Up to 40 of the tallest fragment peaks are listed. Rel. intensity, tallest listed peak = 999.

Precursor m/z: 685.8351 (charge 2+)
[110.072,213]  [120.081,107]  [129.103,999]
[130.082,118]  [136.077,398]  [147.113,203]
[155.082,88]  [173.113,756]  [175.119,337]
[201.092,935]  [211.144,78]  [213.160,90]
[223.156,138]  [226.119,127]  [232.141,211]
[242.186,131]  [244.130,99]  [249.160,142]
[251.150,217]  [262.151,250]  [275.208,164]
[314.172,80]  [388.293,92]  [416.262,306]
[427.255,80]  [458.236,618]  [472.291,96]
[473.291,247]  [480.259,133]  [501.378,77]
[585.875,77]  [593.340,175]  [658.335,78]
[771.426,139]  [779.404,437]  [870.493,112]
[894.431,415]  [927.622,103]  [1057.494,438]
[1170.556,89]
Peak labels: y1 +R at 175.12, y2 +G at 232.14, y4 +TF at 480.26, y5 +L at 593.34, y7 +GE at 779.40, y8 +D at 894.43, y9 +Y at 1057.49, b3 +AEI at 314.17, imm F at 120.08, imm Y at 136.08
Call: AEIYDGELTFGR (99%)
PTMs: none; Formula: C61H91N15O21; Matched intensity: 28%; Cleavages seen: 7 of 11; Taxon: Pyrococcus furiosus
Likely interfering peptide: SLDKDVLVILKK, 2+, precursor 685.94. Ions: y1 at 147.11, y2 at 275.21, y3 at 388.29, y4 at 501.38, b7 at 771.43, b8 at 870.49, y8 at 927.62

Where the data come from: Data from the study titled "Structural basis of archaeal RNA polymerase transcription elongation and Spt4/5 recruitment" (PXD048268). The sample derives from Pyrococcus furiosus. Structure-function study of archaeal RNA polymerase and Spt4/5 in Pyrococcus furiosus. Affinity purification-mass spectrometry compared His-tagged RNA polymerase (rpoD-tagged strain) pulldowns with a His-tag-only control strain to identify interacting proteins, four replicates each. The sample: material: His-tag affinity eluate from cell lysate; genotype: His-tagged rpoD (RNA polymerase subunit D); treatment: pulldown bait: His-tagged RNA polymerase; time: 12 hours growth; medium: half-strength SME with yeast extract, peptone, pyruvate; setting: 95 °C, anaerobic. Proteolysis was carried out with trypsin. The instrument used was Q Exactive HF.